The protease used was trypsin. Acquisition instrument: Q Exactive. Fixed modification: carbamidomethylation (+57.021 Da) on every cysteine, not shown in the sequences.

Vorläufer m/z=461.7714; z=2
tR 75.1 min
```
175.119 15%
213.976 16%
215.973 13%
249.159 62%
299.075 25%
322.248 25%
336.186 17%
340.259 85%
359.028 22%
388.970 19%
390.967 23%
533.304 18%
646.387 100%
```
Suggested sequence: YILTTVGR
Est. probability: 80%
Observed mass: 921.528 Da
Fragment matches:
175.119,y1
249.159,a2
533.304,y5
646.387,y6